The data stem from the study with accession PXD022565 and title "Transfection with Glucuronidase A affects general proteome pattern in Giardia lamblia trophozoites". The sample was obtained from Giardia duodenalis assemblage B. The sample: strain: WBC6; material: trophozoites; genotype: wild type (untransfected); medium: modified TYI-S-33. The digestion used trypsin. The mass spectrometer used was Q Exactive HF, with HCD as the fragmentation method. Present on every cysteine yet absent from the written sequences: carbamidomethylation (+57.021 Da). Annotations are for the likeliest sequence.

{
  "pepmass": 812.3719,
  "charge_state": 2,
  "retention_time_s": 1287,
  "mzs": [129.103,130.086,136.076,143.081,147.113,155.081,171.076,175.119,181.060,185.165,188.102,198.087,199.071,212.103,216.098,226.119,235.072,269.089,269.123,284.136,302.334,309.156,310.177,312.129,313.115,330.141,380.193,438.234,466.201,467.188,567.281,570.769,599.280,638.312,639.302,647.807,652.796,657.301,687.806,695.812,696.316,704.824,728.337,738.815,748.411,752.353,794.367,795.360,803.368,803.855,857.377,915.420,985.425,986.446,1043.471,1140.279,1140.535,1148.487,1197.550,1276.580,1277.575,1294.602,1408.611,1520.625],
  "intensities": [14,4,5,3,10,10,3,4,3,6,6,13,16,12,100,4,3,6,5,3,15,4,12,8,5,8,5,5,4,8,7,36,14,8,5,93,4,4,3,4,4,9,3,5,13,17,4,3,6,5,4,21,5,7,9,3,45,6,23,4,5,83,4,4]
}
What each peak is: 147.113 is y1+ | 310.177 is y2+ | 438.234 is y3+ | 567.281 is y4+ | 638.312 is y5+ | 752.353 is y6+ | 915.420 is y7+ | 1043.471 is y9+ | 1140.535 is y10+ | 570.769 is y10++ | 1197.550 is y11+ | 599.280 is y11++ | 1294.602 is y12+ | 647.807 is y12++ | 704.824 is y13++ | 216.098 is b2+ | 330.141 is b3+ | 129.103 is y1-H2O+ | 130.086 is y1-NH3+ | 1276.580 is y12-H2O+ | 1277.575 is y12-NH3+ | 639.302 is y12-NH3++ | 696.316 is y13-NH3++ | 198.087 is b2-H2O+ | 199.071 is b2-NH3+ | 312.129 is b3-H2O+ | 313.115 is b3-NH3+ | 466.201 is b5-H2O+ | 467.188 is b5-NH3+ | 188.102 is a2+ | 803.368 is precursor-H2O++ | 803.855 is precursor-NH3++ | 155.081 is int. PG | 212.103 is int. NP | 226.119 is int. PGA | 269.123 is int. NPG | 309.156 is int. PGPG | 380.193 is int. PGPGA | 136.076 is imm(Y)
Candidates:
1) NTNPGPGAYNAEQYK (99%)
Calculated monoisotopic mass: 1622.7325 Da; Intensity explained: 84%; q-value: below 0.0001; Measured neutral mass: 1622.729 Da